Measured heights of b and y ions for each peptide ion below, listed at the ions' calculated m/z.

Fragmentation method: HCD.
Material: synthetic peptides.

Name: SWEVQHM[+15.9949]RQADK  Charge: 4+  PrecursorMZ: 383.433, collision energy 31
147.113 : 82 (y1)
262.140 : 25 (y2)
274.119 : 65 (b2)
301.148 : 4 (y7 3+)
309.172 : 17 (y5 2+)
333.177 : 13 (y3)
376.857 : 11 (y9 3+)
382.690 : 25 (y6 2+)
403.161 : 12 (b3)
419.872 : 13 (y10 3+)
451.219 : 67 (y7 2+)
461.235 : 12 (y4)
481.898 : 3 (y11 3+)
515.248 : 100 (y8 2+)
564.783 : 38 (y9 2+)
629.304 : 29 (y10 2+)
635.293 : 8 (b10 2+)
764.372 : 11 (y6)
901.431 : 8 (y7)
1029.489 : 3 (y8)

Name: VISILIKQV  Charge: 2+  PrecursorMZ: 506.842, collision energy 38
118.086 : 9 (y1)
213.160 : 72 (b2)
246.145 : 41 (y2)
300.192 : 28 (b3)
374.240 : 100 (y3)
413.276 : 9 (b4)
448.302 : 1 (b8 2+)
487.324 : 23 (y4)
526.360 : 4 (b5)
600.408 : 15 (y5)
639.444 : 1 (b6)
713.492 : 3 (y6)
800.524 : 10 (y7)
895.598 : 1 (b8)
913.608 : 1 (y8)

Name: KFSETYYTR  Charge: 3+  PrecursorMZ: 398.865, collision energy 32
175.119 : 45 (y1)
220.119 : 3 (y3 2+)
276.167 : 47 (y2)
276.171 : 47 (b2)
301.650 : 1 (y4 2+)
363.203 : 4 (b3)
439.230 : 100 (y3)
492.245 : 7 (b4)
593.293 : 8 (b5)
602.293 : 27 (y4)
703.341 : 3 (y5)
756.356 : 2 (b6)

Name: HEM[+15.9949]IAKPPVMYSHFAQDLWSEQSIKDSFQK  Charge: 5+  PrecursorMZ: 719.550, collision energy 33
147.113 : 93 (y1)
267.109 : 100 (b2)
275.171 : 20 (y2)
376.701 : 9 (y6 2+)
412.210 : 66 (b7 2+)
414.144 : 41 (b3)
422.240 : 14 (y3)
460.737 : 12 (b8 2+)
509.272 : 46 (y4)
510.271 : 35 (b9 2+)
513.248 : 11 (b13 3+)
527.228 : 66 (b4)
540.788 : 25 (y9 2+)
562.271 : 16 (b14 3+)
575.791 : 13 (b10 2+)
585.950 : 21 (b15 3+)
598.265 : 97 (b5)
605.309 : 32 (y10 2+)
624.299 : 49 (y5)
628.636 : 11 (b16 3+)
648.825 : 35 (y11 2+)
657.323 : 14 (b11 2+)
666.978 : 83 (b17 3+)
700.839 : 19 (b12 2+)
704.673 : 16 (b18 3+)
726.360 : 53 (b6)
741.865 : 33 (y12 2+)
752.394 : 56 (y6)
769.368 : 40 (b13 2+)
798.407 : 17 (y13 2+)
855.920 : 27 (y14 2+)
865.478 : 19 (y7)
920.466 : 19 (b8)
924.443 : 32 (y23 3+)
952.510 : 45 (y8)
955.468 : 27 (y16 2+)
956.794 : 13 (y24 3+)
1056.506 : 23 (b18 2+)
1080.568 : 15 (y9)
1209.611 : 19 (y10)
1296.643 : 30 (y11)
1482.722 : 14 (y12)

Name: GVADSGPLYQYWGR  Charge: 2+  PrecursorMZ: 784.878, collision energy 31
157.097 : 54 (b2)
175.119 : 34 (y1)
228.134 : 18 (b3)
232.140 : 41 (y2)
343.161 : 10 (b4)
418.220 : 41 (y3)
430.193 : 8 (b5)
487.215 : 4 (b6)
541.775 : 32 (y8 2+)
570.285 : 10 (y9 2+)
581.283 : 48 (y4)
697.352 : 16 (b8)
709.342 : 71 (y5)
872.405 : 74 (y6)
985.489 : 16 (y7)
1082.542 : 100 (y8)
1139.563 : 78 (y9)
1226.595 : 61 (y10)
1341.622 : 30 (y11)
1412.659 : 20 (y12)

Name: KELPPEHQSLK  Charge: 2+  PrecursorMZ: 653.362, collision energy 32
147.113 : 6 (y1)
258.145 : 7 (b2)
347.229 : 3 (y3)
371.229 : 31 (b3)
468.251 : 26 (y8 2+)
475.287 : 4 (y4)
523.767 : 4 (b9 2+)
524.793 : 7 (y9 2+)
589.314 : 3 (y10 2+)
612.346 : 5 (y5)
838.442 : 19 (y7)
935.495 : 100 (y8)
1048.579 : 16 (y9)
1159.611 : 6 (b10)
1177.621 : 8 (y10)

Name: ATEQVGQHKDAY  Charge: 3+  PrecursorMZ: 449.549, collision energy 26
173.092 : 23 (b2)
182.081 : 5 (y1)
253.118 : 3 (y2)
317.153 : 1 (y5 2+)
381.182 : 2 (y6 2+)
409.693 : 17 (y7 2+)
426.204 : 10 (b8 2+)
459.227 : 11 (y8 2+)
496.240 : 4 (y4)
523.257 : 19 (y9 2+)
547.765 : 5 (b10 2+)
583.283 : 2 (b11 2+)
587.778 : 100 (y10 2+)
633.299 : 7 (y5)
638.302 : 63 (y11 2+)
818.379 : 11 (y7)
917.448 : 7 (y8)

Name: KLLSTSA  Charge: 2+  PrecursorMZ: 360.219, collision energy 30
177.087 : 100 (y2)
242.186 : 11 (b2)
278.135 : 5 (y3)
355.270 : 33 (b3)
365.167 : 4 (y4)
442.302 : 17 (b4)
543.350 : 32 (b5)
630.382 : 23 (b6)